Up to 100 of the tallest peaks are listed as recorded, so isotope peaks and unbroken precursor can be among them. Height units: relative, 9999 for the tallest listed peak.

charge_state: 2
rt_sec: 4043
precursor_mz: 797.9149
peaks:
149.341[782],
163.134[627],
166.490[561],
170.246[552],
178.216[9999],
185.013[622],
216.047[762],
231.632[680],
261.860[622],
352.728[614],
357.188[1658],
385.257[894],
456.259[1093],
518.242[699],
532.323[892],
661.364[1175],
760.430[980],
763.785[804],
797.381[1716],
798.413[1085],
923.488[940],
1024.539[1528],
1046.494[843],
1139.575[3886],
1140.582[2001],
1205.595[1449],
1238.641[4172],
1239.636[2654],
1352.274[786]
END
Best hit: NK[GG]VDTYVEFPLR (99%)
Molecular formula: C72H111N19O22
Monoisotopic mass: 1593.8151 Da
Intensity explained: 50%
Cleavages seen: 8 of 11
Precursor neutral mass: 1593.815 Da
Order taken from the database: N1-K2, P10-R12
Ions assigned:
385.257: y3+
532.323: y4+
661.364: y5+
760.430: y6+
923.488: y7+
1024.539: y8+
1139.575: y9+
1238.641: y10+
357.188: b2+
456.259: b3+
1046.494: b8-NH3+
1140.582: y9+ M+1
1239.636: y10+ M+1

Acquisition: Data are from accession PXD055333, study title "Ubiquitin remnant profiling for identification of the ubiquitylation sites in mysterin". The sample was taken from Homo sapiens. Sample details: strain: HEK293T; material: cells; genotype: mysterin ATPase mutant (K2426A/K2775A) overexpression; extract: K-ε-GG ubiquitin remnant peptide enrichment. Protease for the digest: trypsin. Which instrument and fragmentation? Orbitrap Fusion Lumos and HCD.